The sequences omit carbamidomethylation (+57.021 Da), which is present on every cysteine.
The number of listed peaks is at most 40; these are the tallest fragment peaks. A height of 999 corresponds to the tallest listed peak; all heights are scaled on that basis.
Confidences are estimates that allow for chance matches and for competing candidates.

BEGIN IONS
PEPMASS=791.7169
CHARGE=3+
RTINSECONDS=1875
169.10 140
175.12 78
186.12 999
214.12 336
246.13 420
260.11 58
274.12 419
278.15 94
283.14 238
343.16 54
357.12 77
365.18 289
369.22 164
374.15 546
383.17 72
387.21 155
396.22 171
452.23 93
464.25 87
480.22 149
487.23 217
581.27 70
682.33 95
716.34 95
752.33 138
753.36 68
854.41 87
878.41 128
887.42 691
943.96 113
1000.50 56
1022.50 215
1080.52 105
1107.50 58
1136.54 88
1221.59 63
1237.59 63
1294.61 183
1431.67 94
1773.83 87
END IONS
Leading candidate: NVCLIPSSAHGTNPATASMVSMK
Match confidence: 99%
Mods: only the fixed ones
Molecular formula: C98H165N29O33S3
Calculated monoisotopic mass: 2372.1287 Da
Share of listed intensity explained: 88%
Cleavages seen: 15 of 22
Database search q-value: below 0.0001
Protein: Glycine dehydrogenase (decarboxylating) (gcvP, B6ES35)
Protein positions: 593-615
Interpreted peaks: 169.10: int. PA | 186.12: a2 | 214.12: b2 | 246.13: int. CL-CO | 260.11: int. VC | 274.12: int. CL | 278.15: y2 | 283.14: int. NPA | 343.16: int. PSSA | 357.12: b3-NH3 | 365.18: y3 | 374.15: b3 | 387.21: int. CLI | 464.25: y4 | 480.22: int. PSSAH | 487.23: b4 | 682.33: y6 | 716.34: y14^2 | 753.36: y7 | 854.41: y8 | 878.41: y18-H2O^2 | 887.42: y18^2 | 943.96: y19^2 | 1000.50: y20^2 | 1022.50: y10 | 1080.52: y21^2 | 1136.54: b11 | 1237.59: b12 | 1294.61: y13 | 1431.67: y14 | 1773.83: y18

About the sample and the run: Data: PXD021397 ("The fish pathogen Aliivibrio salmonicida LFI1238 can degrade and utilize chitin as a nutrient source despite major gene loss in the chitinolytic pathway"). Sample species: Aliivibrio salmonicida LFI1238. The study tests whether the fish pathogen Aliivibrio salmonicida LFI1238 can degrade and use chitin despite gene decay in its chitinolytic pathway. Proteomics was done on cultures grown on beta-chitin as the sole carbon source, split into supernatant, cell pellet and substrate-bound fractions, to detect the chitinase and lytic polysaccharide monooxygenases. The sample: strain: LFI1238; medium: minimal medium with 1% beta-chitin as sole carbon source; time: mid-exponential phase. Proteins were subjected to digestion with trypsin. Run on Q Exactive, fragmented with HCD.